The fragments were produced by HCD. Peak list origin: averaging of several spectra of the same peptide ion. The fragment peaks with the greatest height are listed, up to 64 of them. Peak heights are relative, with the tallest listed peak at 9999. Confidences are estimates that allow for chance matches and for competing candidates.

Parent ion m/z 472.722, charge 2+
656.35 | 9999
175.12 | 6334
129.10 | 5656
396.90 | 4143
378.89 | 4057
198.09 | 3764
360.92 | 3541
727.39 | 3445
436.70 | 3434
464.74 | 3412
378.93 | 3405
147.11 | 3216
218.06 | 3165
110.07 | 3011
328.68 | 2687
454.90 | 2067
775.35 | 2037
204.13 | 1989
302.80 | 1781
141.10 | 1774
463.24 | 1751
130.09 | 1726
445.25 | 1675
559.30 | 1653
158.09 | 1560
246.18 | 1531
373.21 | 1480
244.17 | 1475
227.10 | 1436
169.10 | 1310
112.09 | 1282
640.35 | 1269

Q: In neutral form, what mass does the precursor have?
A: 943.429 Da, which is the difference m/z − 1.00728 multiplied by 2.

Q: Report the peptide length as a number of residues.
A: It contains 9 residues.

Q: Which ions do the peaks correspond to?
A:
y(1)	175.12
y(4)	445.25
y(5)	559.30
y(6)	656.35
y(6)++	328.68
y(7)	727.39
b(2)	218.06
y(1)-NH3	158.09
imm(R-NH3)	112.09

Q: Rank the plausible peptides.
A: GC[Carbamidomethyl]APNGVNR
Probability correct: 0.99